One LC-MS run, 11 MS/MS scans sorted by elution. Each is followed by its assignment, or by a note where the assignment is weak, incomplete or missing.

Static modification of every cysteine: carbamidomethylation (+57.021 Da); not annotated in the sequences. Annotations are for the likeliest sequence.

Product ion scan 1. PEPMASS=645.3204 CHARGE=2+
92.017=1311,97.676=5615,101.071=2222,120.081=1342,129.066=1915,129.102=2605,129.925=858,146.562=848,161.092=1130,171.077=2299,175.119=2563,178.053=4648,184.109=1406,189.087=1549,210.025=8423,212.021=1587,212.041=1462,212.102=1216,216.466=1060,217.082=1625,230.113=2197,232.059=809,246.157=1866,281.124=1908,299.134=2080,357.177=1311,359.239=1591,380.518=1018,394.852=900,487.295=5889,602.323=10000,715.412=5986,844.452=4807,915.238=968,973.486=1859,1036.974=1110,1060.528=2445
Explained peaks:
y1+	175.119
y2+	246.157
y3+	359.239
y4+	487.295
y5+	602.323
y6+	715.412
y7+	844.452
y8+	973.486
y9+	1060.528
b2+	129.066
b3+	230.113
b3-H2O+	212.102
b4-H2O+	299.134
a2+	101.071
int. TS-CO	161.092
int. TS-H2O	171.077
int. TS	189.087
int. SE	217.082
int. IN(deam)Q	357.177
Assignment: GATSEEIN(deam)QLAR
P(correct): 95%
Lower-ranked matches: none close
Explained intensity: 59%

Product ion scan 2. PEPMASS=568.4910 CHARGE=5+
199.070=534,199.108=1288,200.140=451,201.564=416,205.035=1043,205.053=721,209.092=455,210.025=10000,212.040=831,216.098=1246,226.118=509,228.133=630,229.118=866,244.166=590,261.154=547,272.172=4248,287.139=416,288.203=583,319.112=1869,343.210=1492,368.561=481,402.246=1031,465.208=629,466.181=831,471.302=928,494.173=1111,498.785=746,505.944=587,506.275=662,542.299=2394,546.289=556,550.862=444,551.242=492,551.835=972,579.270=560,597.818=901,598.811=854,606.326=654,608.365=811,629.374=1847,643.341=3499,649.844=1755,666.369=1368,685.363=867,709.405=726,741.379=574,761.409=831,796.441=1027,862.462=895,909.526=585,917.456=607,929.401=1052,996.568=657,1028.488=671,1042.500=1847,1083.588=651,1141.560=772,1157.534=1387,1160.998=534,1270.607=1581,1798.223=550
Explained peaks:
y2+	272.172
y3+	343.210
y4+	471.302
y5+	608.365
y6+	709.405
y7+	796.441
y8+	909.526
y9+	996.568
y9++	498.785
y10+	1083.588
y10++	542.299
y11++	606.326
y12++	649.844
y13++	685.363
b8+	1042.500
b9+	1141.560
b10+	1270.607
y11-NH3++	597.818
Assignment: IPYRYDAYVEPTASQSSLSTHKAPR isolated at M+1
P(correct): 99%
Lower-ranked matches: none close
Explained intensity: 33%

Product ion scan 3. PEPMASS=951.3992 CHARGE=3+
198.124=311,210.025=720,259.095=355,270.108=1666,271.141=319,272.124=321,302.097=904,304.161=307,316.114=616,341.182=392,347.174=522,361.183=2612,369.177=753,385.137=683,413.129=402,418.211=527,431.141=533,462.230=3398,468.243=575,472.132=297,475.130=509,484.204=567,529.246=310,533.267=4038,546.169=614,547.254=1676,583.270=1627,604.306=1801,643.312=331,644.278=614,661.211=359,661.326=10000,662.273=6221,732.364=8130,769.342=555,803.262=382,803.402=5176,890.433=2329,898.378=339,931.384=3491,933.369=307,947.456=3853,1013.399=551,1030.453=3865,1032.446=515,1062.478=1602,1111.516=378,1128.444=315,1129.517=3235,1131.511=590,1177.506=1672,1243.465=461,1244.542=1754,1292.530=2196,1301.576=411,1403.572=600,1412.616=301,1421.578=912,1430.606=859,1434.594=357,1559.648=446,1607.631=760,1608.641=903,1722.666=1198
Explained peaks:
y2+	304.161
y3+	361.183
y4+	462.230
y5+	533.267
y6+	604.306
y7+	661.326
y8+	732.364
y9+	803.402
y10+	890.433
y11+	947.456
y12+	1062.478
y13+	1177.506
y14+	1292.530
y15+	1421.578
y17+	1607.631
y18+	1722.666
b3+	347.174
b4+	418.211
b5+	547.254
b6+	662.273
b9+	931.384
b10+	1030.453
b11+	1129.517
b12+	1244.542
b13+	1301.576
b14+	1430.606
b15+	1559.648
y7-H2O+	643.312
y15-H2O+	1403.572
b2-H2O+	198.124
b5-H2O+	529.246
b11-H2O+	1111.516
int. EE	259.095
int. DPG	270.108
int. AAGA	271.141
int. GDV	272.124
int. DGE	302.097
int. AED	316.114
int. PGDV	369.177
int. DPGD	385.137
int. DGEE	431.141
int. PGDVV	468.243
int. EDDD	475.130
int. PGDVVD	583.270
y17+ isotope	1608.641
Assignment: KSMAEDPGDVVDGEEDDDGSAAGAATGER isolated at M+1
P(correct): 99%
Lower-ranked matches: none close
Explained intensity: 91%

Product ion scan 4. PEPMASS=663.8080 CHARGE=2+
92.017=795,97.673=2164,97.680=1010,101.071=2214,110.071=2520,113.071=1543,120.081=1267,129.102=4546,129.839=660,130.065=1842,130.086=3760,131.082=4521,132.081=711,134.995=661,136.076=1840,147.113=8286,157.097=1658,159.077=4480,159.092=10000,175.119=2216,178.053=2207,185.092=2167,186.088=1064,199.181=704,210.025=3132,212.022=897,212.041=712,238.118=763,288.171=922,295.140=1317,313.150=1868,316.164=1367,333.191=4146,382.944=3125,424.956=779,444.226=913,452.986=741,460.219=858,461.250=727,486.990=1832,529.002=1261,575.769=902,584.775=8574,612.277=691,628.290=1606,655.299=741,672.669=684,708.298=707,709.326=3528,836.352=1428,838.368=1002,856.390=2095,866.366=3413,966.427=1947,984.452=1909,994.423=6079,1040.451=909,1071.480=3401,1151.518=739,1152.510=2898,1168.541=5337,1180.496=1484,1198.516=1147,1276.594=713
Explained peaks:
y1+	147.113
y2+	333.191
y3+	461.250
y4+	612.277
y5+	709.326
y6+	856.390
y7+	984.452
y8+	1071.480
y9+	1168.541
y9++	584.775
y10++	628.290
b2+	159.077
b8+	866.366
b9+	994.423
b10+	1180.496
y1-H2O+	129.102
y1-NH3+	130.086
y2-NH3+	316.164
y3-NH3+	444.226
y9-NH3+	1151.518
y9-H2O++	575.769
b3-H2O+	238.118
a2+	131.082
a8+	838.368
a9+	966.427
a10+	1152.510
precursor-NH3++	655.299
int. SP-CO	157.097
int. SP	185.092
int. PSQ-H2O	295.140
int. PSQ	313.150
int. PSQF	460.219
int. PSQFPE(na)	708.298
imm. Q	101.071
imm. F	120.081
imm. W	159.092
Assignment: ASPSQFPEQWK plus a sodium ion in place of a proton (+21.982 Da), site not determined
P(correct): 90%
Lower-ranked matches: none close

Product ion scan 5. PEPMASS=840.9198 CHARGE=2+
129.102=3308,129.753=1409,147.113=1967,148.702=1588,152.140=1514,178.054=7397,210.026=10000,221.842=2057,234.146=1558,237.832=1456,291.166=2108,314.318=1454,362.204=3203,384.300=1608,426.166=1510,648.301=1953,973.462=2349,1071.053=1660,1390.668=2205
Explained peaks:
y1+	147.113
y2+	234.146
y3+	291.166
y4+	362.204
b5+	648.301
b8+	973.462
y1-H2O+	129.102
Assignment: RTVCMPVELTMAGSK isolated at M+1
P(correct): 90%
Lower-ranked matches: none close
Explained intensity: 33%

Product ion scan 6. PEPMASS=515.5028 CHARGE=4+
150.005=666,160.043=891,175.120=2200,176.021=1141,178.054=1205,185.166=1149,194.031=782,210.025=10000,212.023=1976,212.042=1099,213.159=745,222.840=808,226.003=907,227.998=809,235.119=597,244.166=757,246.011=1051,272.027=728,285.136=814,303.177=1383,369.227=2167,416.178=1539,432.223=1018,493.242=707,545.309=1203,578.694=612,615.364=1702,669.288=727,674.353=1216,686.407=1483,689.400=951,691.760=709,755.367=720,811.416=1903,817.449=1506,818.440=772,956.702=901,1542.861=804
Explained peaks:
y1+	175.120
y3+	303.177
y4+	432.223
y5+	545.309
y6+	674.353
y7+	811.416
b3+	416.178
b6-H2O+	669.288
Assignment: MFHPSSVDFAKHELEAGR isolated at M+1
P(correct): 90%
Lower-ranked matches: none close
Explained intensity: 22%

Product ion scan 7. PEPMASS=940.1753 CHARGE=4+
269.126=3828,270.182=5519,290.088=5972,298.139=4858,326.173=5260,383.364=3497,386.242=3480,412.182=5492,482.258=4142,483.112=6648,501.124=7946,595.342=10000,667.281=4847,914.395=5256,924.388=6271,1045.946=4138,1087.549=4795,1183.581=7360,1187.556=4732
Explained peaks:
y11+	1187.556
y19++	924.388
y22++	1045.946
b3+	270.182
b5+	482.258
b6+	595.342
b12+	1183.581
int. PAE	298.139
int. PAEN	412.182
Assignment: GVLPDLPM(ox)DASAPAENATAASADGGGTDGSHHYESKGSV isolated at M+2
P(correct): 60%
Lower-ranked matches: none close

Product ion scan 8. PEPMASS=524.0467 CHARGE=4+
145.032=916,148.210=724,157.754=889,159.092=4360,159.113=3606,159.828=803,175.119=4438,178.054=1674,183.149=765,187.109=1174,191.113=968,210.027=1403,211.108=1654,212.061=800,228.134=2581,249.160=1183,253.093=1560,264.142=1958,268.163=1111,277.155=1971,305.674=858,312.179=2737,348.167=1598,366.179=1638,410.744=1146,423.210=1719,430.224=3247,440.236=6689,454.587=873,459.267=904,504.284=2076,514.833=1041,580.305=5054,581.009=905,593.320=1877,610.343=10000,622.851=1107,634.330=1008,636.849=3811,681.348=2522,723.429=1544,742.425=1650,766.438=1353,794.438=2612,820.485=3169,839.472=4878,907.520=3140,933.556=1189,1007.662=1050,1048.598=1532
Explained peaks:
y1+	175.119
y2+	312.179
y3+	440.236
y5+	610.343
y5++	305.674
y6+	723.429
y7+	820.485
y7++	410.744
y8+	933.556
y9+	1048.598
b4+	430.224
b5++	264.142
b7+	681.348
b8+	794.438
b9+	907.520
b11++	580.305
b12++	636.849
y3-NH3+	423.210
a8+	766.438
int. HD	253.093
int. LHD	366.179
Assignment: MRAAPPGLLHDLPLGLQHR isolated at M+1
P(correct): 99%
Lower-ranked matches: none close
Explained intensity: 58%

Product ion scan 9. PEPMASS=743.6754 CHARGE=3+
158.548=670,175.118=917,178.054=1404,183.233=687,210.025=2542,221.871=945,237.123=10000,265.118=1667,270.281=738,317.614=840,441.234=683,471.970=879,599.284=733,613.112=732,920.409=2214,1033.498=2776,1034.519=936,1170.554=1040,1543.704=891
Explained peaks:
y1+	175.118
y10+	920.409
y11+	1033.498
y12+	1170.554
b2+	265.118
y15-H2O+	1543.704
a2+	237.123
Assignment: TYECLIFMHLSSGEEGGAAR isolated at M+1
P(correct): 90%
Lower-ranked matches: none close
Explained intensity: 62%

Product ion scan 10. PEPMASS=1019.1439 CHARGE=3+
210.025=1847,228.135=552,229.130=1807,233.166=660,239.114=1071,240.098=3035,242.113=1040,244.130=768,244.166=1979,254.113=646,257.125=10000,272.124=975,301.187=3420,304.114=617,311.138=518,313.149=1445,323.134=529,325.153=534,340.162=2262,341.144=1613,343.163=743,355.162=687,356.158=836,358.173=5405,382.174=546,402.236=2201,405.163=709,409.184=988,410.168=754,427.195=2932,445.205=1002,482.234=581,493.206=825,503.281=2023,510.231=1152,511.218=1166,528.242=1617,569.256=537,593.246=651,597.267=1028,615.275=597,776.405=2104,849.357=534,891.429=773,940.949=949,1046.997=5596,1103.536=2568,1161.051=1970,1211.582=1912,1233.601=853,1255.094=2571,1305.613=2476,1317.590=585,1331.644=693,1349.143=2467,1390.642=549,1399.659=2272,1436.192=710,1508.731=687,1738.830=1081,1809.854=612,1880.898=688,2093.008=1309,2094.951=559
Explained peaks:
y2+	244.166
y3+	301.187
y4+	402.236
y5+	503.281
y7+	776.405
y8+	891.429
y10+	1233.601
y12+	1508.731
y14+	1738.830
y15+	1809.854
y16+	1880.898
y16++	940.949
y18+	2093.008
y18++	1046.997
y19++	1103.536
y20++	1161.051
y21++	1211.582
y22++	1255.094
y23++	1305.613
y24++	1349.143
y25++	1399.659
b3+	257.125
b4+	358.173
b5+	445.205
b9+	849.357
y25-H2O++	1390.642
b3-H2O+	239.114
b3-NH3+	240.098
b4-H2O+	340.162
b4-NH3+	341.144
b5-H2O+	427.195
b6-H2O+	528.242
b7-H2O+	615.275
a3+	229.130
int. AAT	244.130
int. STD	304.114
int. PDAA	355.162
int. TSTD	405.163
Assignment: NAATSTSTDLPDAATEQFWRDCITTGPK isolated at M+1
P(correct): 99%
Lower-ranked matches: none close
Explained intensity: 78%

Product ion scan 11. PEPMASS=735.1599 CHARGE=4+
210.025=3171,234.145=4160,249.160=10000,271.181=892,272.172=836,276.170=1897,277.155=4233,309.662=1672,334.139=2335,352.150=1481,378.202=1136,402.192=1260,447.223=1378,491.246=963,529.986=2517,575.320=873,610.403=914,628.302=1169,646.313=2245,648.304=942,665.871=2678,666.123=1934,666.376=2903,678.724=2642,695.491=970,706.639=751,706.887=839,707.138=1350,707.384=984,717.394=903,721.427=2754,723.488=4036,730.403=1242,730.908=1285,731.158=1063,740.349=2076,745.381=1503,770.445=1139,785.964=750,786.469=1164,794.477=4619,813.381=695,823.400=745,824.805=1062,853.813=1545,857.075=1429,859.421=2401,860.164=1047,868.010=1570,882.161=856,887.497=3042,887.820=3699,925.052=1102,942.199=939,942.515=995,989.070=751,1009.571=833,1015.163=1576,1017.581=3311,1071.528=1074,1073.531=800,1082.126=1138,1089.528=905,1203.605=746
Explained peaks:
y2+	272.172
y4++	271.181
y13++	794.477
y13+++	529.986
y14++	868.010
y16++	989.070
y17++	1017.581
y17+++	678.724
y18+++	721.427
y19+++	770.445
y20+++	824.805
y21+++	853.813
y22+++	887.497
y22++++	665.871
y23++++	706.639
b2+	277.155
b3+	378.202
b5+	628.302
b9+	1089.528
y13-NH3++	785.964
b4-H2O+	447.223
b9-H2O+	1071.528
a2+	249.160
precursor-H2O++++	730.403
int. FK	276.170
int. YTS-H2O	334.139
int. YTS	352.150
y22++++ isotope	666.123
y22++++ 2nd isotope	666.376
y23++++ isotope	706.887
y23++++ 2nd isotope	707.138
y23++++ 3rd isotope	707.384
y13-NH3++ isotope	786.469
Assignment: LYTSYFKGELFPNQLVRPLERLPR isolated at M+1
P(correct): 99%
Lower-ranked matches: none close
Explained intensity: 59%

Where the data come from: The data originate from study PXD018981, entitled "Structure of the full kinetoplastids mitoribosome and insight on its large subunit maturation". The study covers Leishmania tarentolae and Trypanosoma cruzi cruzi. The digestion used trypsin. The fragmentation method was HCD, and the measurements were made on Q Exactive.